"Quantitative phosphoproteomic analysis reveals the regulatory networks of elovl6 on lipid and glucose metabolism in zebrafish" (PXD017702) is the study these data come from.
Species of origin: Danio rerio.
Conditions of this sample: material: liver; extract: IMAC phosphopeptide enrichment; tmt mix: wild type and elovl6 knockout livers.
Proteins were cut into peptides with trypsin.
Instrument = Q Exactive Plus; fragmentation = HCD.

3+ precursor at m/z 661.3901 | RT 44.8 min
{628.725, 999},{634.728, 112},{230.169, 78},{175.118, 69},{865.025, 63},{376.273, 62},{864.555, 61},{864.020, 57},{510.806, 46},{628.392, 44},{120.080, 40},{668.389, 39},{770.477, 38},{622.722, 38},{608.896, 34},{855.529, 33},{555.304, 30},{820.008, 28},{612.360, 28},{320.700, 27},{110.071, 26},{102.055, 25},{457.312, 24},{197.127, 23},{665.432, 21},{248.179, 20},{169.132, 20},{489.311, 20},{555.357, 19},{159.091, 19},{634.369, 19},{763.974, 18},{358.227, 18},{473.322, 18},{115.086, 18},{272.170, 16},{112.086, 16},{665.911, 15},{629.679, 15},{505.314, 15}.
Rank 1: [TMT6plex]-QQS[Phospho]LPVRPVIPLVAR, almost certain
Modified residues: a TMT 6/10/11-plex tag on the N-terminus and phosphorylation on S3 | Monoisotopic mass: 1981.1441 Da | Share of listed intensity explained: 69% | Observed mass: 1981.148 Da
Ions assigned: y1+ +R 175.118, y5+ 555.357, y8+ +PVI 864.555, y11++ +PVR 608.896, y12++ +L 665.432, b1+ +[TMT6plex]-Q 358.227, y14-H3PO4++ 763.974, b3-H3PO4+ 555.304, b4-H3PO4+ 668.389, b7-H3PO4++ 510.806, b12-H3PO4++ 770.477, b13-H3PO4++ 820.008, b14-H3PO4++ 855.529, prec-H3PO4+++ 628.725, int PV-CO 169.132, int PV 197.127, imm. R-NH3 112.086, cleaved tag 230.169